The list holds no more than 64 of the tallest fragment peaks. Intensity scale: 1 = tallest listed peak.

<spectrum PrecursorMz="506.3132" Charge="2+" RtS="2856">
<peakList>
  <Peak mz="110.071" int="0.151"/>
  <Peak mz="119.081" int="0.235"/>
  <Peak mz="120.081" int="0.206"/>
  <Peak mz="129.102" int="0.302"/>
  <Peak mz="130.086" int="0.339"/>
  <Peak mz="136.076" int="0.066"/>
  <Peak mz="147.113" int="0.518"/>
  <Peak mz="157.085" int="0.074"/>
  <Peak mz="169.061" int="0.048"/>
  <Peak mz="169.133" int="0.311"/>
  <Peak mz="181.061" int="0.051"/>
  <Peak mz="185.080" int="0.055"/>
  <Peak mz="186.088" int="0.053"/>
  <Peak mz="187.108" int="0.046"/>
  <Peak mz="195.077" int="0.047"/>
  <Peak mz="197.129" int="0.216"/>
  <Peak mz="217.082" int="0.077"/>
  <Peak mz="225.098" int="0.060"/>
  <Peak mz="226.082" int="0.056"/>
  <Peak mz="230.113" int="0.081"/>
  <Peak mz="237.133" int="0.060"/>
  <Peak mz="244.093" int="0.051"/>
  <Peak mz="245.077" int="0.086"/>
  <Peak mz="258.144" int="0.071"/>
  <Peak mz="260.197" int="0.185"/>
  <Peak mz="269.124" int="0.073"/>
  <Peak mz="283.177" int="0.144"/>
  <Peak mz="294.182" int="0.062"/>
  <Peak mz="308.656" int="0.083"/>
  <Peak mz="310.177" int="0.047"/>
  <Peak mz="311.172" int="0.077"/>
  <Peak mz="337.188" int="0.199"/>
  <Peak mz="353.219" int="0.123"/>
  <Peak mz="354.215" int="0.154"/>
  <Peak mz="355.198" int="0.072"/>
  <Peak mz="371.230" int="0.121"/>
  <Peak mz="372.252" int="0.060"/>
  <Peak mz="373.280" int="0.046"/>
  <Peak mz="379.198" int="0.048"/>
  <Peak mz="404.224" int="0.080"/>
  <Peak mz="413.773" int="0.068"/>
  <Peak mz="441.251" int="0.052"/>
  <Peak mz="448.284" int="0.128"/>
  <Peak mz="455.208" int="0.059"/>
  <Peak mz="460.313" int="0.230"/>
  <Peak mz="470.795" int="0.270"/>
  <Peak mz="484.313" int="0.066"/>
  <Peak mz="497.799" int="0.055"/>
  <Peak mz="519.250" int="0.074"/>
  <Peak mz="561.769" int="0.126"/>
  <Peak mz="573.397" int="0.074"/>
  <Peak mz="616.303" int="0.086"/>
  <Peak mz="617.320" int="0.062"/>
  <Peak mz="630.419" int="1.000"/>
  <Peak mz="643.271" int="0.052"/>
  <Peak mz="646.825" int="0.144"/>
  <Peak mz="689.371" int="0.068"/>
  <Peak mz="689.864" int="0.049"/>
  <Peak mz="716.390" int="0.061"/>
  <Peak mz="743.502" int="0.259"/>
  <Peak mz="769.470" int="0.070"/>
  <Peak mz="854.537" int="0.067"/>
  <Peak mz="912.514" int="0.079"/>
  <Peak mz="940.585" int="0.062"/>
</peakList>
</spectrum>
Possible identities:
- ANT(-h2o)IGISLIK | 90%
Modifications: dehydration on T3; Molecular formula: C46H82N12O13; Monoisotopic mass: 1010.6124 Da; Precursor error: -0.6 ppm; Bonds covered: 9 of 9; From protein: Glycerol-3-phosphate dehydrogenase [NAD(+)], cytoplasmic (Gpd1, P13707)
Annotation: y1-H2O at 129.102, y1-NH3 at 130.086, y1 at 147.113, b2-NH3 at 169.061, int(T(-h2o)I-CO) at 169.133, b2 at 186.088, int(T(-h2o)I) at 197.129, int(GIS) at 258.144, y2 at 260.197, b3 at 269.124, int(NT(-h2o)I) at 311.172, int(IGIS) at 371.230, y7^2 at 372.252, y3 at 373.280, y8^2 at 413.773, y4 at 460.313, y9^2 at 470.795, precursor-NH3^2 at 497.799, y5 at 573.397, y6 at 630.419, y7 at 743.502, y9 at 940.585

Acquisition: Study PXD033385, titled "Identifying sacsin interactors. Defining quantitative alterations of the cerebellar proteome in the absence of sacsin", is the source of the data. The study covers Homo sapiens and Mus musculus. Recorded for this sample: strain: C57BL/6; material: cerebellum; genotype: Sacs knockout; extract: whole tissue lysate (8 M urea); method: Orbitrap Exploris 480. Digestion was done with trypsin. Which fragmentation method? HCD.